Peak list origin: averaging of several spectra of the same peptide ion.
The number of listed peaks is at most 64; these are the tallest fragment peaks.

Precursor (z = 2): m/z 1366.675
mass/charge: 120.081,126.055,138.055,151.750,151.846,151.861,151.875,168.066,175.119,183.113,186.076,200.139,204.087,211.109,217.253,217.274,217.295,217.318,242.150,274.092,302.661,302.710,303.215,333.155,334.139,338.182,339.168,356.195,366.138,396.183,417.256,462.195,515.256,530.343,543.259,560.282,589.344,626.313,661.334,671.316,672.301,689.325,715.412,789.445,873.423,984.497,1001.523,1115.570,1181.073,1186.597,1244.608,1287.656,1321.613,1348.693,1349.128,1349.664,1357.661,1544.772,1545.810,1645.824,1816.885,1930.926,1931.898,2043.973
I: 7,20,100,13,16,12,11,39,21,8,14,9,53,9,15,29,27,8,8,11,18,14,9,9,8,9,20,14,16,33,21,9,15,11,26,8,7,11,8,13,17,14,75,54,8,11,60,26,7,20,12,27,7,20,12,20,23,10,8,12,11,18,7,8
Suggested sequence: QVQGFEINGNTGSLTANPDC[Carbamidomethyl]VINRK
P(correct): 0.99
Next best: none in contention
Modified residues: carbamidomethylation on C20 | Formula: C114H186N36O40S
Marked peaks: 120.081 = F immonium, 200.139 = a2, 211.109 = b2-NH3, 303.215 = y2, 333.155 = int QGF, 334.139 = int GFE, 338.182 = b3-H2O, 339.168 = b3-NH3, 356.195 = b3, 396.183 = b4-NH3, 417.256 = y3, 462.195 = int QGFE, 530.343 = y4, 543.259 = b5-NH3, 560.282 = b5, 661.334 = a6, 671.316 = b6-H2O, 672.301 = b6-NH3, 689.325 = b6, 789.445 = y6, 984.497 = y8-NH3, 1001.523 = y8, 1115.570 = y9, 1186.597 = y10, 1244.608 = y23-NH3^2, 1287.656 = y11, 1357.661 = precursor-H2O^2, 1544.772 = y14, 1645.824 = y15, 1816.885 = y17, 1930.926 = y18, 1931.898 = y18 M+1, 2043.973 = y19

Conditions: Sample organism: Escherichia coli. Spectra were acquired by HCD fragmentation.